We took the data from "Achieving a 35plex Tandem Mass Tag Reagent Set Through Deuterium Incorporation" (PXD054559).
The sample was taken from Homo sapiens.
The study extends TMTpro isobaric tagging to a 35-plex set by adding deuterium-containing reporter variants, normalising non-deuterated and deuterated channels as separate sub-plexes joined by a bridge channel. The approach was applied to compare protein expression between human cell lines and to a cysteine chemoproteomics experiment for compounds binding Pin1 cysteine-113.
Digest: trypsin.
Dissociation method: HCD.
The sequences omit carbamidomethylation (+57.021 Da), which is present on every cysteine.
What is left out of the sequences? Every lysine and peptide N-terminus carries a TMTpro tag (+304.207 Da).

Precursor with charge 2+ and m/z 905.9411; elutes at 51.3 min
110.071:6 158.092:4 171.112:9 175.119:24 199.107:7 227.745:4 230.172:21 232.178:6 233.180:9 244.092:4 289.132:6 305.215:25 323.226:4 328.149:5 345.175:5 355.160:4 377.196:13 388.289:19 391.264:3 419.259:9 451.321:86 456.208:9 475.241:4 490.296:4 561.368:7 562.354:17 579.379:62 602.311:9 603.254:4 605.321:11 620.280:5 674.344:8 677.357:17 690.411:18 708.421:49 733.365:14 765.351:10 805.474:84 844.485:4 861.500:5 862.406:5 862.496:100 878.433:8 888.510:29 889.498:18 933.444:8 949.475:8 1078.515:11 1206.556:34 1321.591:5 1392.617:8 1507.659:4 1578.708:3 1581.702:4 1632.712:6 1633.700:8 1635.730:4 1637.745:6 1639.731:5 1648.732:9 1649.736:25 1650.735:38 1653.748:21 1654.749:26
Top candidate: NADCLAELNEAMR
How sure: 0.99
PTMs: only the fixed ones | Mass error: +0.1 ppm | Intensity explained: 22% | Bonds covered: 10 of 12 | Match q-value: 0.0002 | Protein: Interferon regulatory factor 2-binding protein 1 (IRF2BP1, Q8IU81) | Location: 204-216 | Neutral mass: 1809.868 Da
Fragment ions:
175.119	y1
377.196	y3
620.280	y5
733.365	y6
862.406	y7
933.444	y8
1206.556	y10
1321.591	y11
1392.617	y12
419.259	b1
490.296	b2
605.321	b3
765.351	b4
878.433	b5
949.475	b6
1078.515	b7
158.092	y1-NH3
289.132	y2-NH3
603.254	y5-NH3
391.264	a1
305.215	whole tag